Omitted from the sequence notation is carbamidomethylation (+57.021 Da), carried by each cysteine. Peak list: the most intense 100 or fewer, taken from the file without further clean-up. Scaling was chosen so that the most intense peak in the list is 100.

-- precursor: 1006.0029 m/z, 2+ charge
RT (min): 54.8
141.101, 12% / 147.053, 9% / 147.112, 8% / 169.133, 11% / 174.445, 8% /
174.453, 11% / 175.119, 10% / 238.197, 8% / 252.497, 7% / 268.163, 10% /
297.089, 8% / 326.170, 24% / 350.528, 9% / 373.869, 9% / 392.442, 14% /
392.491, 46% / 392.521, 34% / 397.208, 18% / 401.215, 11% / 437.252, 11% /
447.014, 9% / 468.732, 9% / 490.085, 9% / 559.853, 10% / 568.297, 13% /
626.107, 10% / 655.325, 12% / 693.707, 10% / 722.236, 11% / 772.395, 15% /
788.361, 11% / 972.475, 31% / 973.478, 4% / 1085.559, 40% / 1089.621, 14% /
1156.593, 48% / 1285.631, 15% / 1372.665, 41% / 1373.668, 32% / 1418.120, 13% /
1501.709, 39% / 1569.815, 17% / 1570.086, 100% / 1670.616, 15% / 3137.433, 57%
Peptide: APVELESEALAETAAQPER
Confidence: confident
Molecular formula: C85H139N23O33
Monoisotopic mass: 2009.9906 Da
Bonds covered: 11 of 18
Precursor neutral mass: 2009.991 Da
Cleavage: one end was not made by the enzyme
Residues the ladder does not order: A1-V3, A11-E12, T13-Q16, P17-E18
Peak identities: 141.101: a2 | 175.119: y1 | 268.163: b3 | 326.170: PVE internal | 397.208: b4 | 401.215: y3 | 568.297: PVELE internal | 655.325: PVELES internal | 772.395: y7 | 972.475: y9 | 973.478: y9 13C | 1085.559: y10 | 1156.593: y11 | 1285.631: y12 | 1372.665: y13 | 1373.668: y13 13C | 1501.709: y14

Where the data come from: This sample is of Schistosoma mansoni origin. The sample: material: esophageal fragment of adult worm; time: adult, 45 days after mouse infection. Proteins were cut into peptides with trypsin. The mass spectrometer was Q Exactive HF.